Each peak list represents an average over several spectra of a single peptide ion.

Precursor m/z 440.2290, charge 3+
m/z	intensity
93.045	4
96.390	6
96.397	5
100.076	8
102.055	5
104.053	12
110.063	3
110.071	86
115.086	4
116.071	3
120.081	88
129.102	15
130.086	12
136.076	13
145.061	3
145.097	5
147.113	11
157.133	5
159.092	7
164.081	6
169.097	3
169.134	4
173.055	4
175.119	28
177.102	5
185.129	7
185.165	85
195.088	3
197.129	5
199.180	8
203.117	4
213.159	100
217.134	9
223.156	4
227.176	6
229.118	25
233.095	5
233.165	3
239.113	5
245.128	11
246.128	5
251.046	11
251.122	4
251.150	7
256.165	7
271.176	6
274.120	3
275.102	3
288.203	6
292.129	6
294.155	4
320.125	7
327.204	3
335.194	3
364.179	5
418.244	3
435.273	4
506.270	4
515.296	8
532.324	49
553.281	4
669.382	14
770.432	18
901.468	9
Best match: VNGFMTHPFLR (confidence 0.99)
Formula: C61H91N17O14S
Monoisotopic mass: 1317.6652 Da
Share of listed intensity explained: 45%
Cleavages seen: 8 of 10
Residues whose order the peaks leave open: V1-N2, G3-F4
Fragment assignments:
93.045	4	n/a
96.390	6	n/a
96.397	5	n/a
100.076	8	n/a
102.055	5	n/a
104.053	12	immonium M
110.063	3	n/a
110.071	86	immonium H
115.086	4	n/a
116.071	3	n/a
120.081	88	immonium F
129.102	15	n/a
130.086	12	n/a
136.076	13	n/a
145.061	3	n/a
145.097	5	n/a
147.113	11	n/a
157.133	5	n/a
159.092	7	n/a
164.081	6	n/a
169.097	3	n/a
169.134	4	n/a
173.055	4	n/a
175.119	28	y1
177.102	5	n/a
185.129	7	n/a
185.165	85	n/a
195.088	3	n/a
197.129	5	n/a
199.180	8	n/a
203.117	4	n/a
213.159	100	n/a
217.134	9	PF-CO internal
223.156	4	n/a
227.176	6	n/a
229.118	25	n/a
233.095	5	MT internal
233.165	3	n/a
239.113	5	TH internal
245.128	11	PF internal
246.128	5	n/a
251.046	11	n/a
251.122	4	n/a
251.150	7	n/a
256.165	7	n/a
271.176	6	y2-NH3
274.120	3	n/a
275.102	3	n/a
288.203	6	y2
292.129	6	n/a
294.155	4	n/a
320.125	7	n/a
327.204	3	n/a
335.194	3	y5^2
364.179	5	n/a
418.244	3	y3-NH3
435.273	4	y3
506.270	4	n/a
515.296	8	y4-NH3
532.324	49	y4
553.281	4	y9^2
669.382	14	y5
770.432	18	y6
901.468	9	y7

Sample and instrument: The sample comes from Escherichia coli. Fragmentation by HCD.